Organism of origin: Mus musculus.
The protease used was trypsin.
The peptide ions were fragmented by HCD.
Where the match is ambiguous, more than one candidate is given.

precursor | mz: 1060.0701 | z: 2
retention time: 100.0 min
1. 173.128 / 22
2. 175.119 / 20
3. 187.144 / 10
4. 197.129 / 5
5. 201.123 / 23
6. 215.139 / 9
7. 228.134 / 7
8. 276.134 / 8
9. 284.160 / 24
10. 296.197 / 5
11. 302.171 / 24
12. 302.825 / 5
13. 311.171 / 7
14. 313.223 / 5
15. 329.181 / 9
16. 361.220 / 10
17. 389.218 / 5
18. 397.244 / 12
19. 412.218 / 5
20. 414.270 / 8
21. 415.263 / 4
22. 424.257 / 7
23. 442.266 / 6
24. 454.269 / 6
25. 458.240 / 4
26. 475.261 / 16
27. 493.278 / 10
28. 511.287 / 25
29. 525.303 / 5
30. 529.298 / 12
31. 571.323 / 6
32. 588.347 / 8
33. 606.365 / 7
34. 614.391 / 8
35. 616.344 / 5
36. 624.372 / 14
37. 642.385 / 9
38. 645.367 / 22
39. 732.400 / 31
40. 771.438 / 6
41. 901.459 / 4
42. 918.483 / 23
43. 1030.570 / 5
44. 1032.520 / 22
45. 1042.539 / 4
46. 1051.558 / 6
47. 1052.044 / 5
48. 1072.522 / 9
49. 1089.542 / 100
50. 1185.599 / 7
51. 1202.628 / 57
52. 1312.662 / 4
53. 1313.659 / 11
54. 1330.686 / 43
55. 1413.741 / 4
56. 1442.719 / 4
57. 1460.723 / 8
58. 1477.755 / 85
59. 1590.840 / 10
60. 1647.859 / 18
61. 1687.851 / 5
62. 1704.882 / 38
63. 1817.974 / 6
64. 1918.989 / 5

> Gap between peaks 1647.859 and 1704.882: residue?
The step is 57.023; glycine (G) has residue mass 57.021 and matches it.

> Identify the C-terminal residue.
R (arginine).

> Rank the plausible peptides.
TVTLGGIFQLGNWSGLNSVR
ID confidence: high, 99%

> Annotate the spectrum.
175.119	y1 +R
361.220	y3 +SV
475.261	y4 +N
588.347	y5 +L
645.367	y6 +G
732.400	y7 +S
918.483	y8 +W
1032.520	y9 +N
1089.542	y10 +G
1202.628	y11 +L
1330.686	y12 +Q
1477.755	y13 +F
1590.840	y14 +I
1647.859	y15 +G
1704.882	y16 +G
1817.974	y17 +L
201.123	b2 +TV
302.171	b3 +T
529.298	b6 +LGG
642.385	b7 +I
458.240	y4-NH3
571.323	y5-NH3
901.459	y8-NH3
1072.522	y10-NH3
1185.599	y11-NH3
1313.659	y12-NH3
1460.723	y13-NH3
1687.851	y16-NH3
284.160	b3-H2O
397.244	b4-H2O
454.269	b5-H2O
511.287	b6-H2O
624.372	b7-H2O
771.438	b8-H2O
173.128	a2
614.391	a7
1051.558	precursor-NH3²⁺
187.144	internal TL-CO
197.129	internal TL-H2O
215.139	internal TL
228.134	internal LN
276.134	internal FQ
329.181	internal TLGG
389.218	internal IFQ